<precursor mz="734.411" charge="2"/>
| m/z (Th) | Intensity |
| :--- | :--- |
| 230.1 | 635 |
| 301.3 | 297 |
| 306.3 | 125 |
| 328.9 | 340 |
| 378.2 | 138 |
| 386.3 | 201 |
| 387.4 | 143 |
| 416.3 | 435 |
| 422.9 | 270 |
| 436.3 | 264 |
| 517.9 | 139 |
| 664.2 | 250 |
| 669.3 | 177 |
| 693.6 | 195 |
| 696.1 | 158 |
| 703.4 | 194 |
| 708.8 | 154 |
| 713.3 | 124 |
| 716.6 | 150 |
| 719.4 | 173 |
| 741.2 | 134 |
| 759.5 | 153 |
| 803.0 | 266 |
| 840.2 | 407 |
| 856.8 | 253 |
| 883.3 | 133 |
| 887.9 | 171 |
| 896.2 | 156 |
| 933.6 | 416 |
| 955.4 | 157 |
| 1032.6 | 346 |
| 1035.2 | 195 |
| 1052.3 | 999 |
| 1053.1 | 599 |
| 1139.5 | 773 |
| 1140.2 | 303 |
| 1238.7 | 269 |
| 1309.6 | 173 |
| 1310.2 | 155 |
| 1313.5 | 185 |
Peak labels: 436.3 y4+ | 693.6 y7+ +SAV | 955.4 y9+ +VY | 1052.3 y10+ +P | 1139.5 y11+ +S | 416.3 b2+ +[+229.1629]-VS | 933.6 b7+ | 1032.6 b8+ +V | 517.9 y10-H2O++ | 301.3 a1+
Ranking: {"[+229.1629]-VSPVYSAVFGGR": "99%"}
Modified residues: a TMT 6/10/11-plex tag on the N-terminus
Calculated monoisotopic mass: 1466.8085 Da
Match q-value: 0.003
Neutral mass: 1466.807 Da
Residues whose order the peaks leave open: V4-Y5, S6-A7, F9-R12

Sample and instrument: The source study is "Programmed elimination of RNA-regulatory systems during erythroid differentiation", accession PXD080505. Organisms in this study: Homo sapiens and Mus musculus. Sorted reticulocytes lysed in urea, reduced/alkylated, chloroform-methanol precipitated, Trypsin/LysC digested, TMT labeled, pooled, basic pH reversed-phase fractionated (12 fractions), nanoLC on Accucore C18, Orbitrap Lumos/Ascend with FAIMS in SPS-MS3 mode. Conditions of this sample: material: sorted blood reticulocytes; method: TMT multiplexed, SPS-MS3 with FAIMS; fraction: BPRP fraction 06. The protease here was trypsin. The peptide ions were fragmented by CID. Expect fragment mass errors of up to 0.5 m/z.